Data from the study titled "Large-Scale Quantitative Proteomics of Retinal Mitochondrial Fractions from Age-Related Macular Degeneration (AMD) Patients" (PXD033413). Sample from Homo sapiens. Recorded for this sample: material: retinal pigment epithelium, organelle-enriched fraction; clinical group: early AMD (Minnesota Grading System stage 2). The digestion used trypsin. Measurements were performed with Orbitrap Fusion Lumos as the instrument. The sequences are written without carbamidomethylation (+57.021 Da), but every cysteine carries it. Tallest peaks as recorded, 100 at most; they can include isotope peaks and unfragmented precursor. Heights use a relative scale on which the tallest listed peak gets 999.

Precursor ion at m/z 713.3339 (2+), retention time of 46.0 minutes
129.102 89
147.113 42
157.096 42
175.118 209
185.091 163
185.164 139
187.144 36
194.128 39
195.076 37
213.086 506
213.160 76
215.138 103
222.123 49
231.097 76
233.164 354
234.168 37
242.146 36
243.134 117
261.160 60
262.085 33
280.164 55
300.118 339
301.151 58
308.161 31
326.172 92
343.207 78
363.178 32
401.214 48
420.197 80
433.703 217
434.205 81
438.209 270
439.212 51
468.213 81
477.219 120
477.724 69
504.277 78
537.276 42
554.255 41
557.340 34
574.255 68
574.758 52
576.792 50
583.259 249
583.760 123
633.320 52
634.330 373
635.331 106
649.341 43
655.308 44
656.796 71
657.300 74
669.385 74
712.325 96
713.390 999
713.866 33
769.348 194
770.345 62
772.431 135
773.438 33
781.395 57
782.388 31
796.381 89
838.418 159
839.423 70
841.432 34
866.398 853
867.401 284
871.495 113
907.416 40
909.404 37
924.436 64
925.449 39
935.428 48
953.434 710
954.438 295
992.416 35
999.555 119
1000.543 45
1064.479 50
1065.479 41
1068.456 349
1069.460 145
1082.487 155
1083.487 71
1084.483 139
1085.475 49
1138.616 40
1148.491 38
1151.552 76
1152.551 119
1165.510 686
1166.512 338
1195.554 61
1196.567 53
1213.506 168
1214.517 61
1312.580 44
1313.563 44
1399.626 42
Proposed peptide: ETLEDGFPVHD(-18.01)GK
Estimated confidence: favoured
Could also be: -
Precursor neutral mass: 1424.653 Da
Fragment matches:
ion	m/z
y1-H2O	129.102
y1	147.113
b2-H2O	213.086
b2	231.097
y3	301.151
b3-H2O	326.172
y4-H2O	420.197
y4	438.209
y4 iso1	439.212
y9++	477.219
y9++ iso1	477.724
y5	537.276
b10-H2O++	554.255
y6	634.330
y6 iso1	635.331
y7	781.395
y8	838.418
y8 iso1	839.423
y9-H2O	935.428
y9	953.434
y9 iso1	954.438
y10-H2O	1064.479
y10-H2O iso1	1065.479
y10	1082.487
y10 iso1	1083.487
y11	1195.554
y11 iso1	1196.567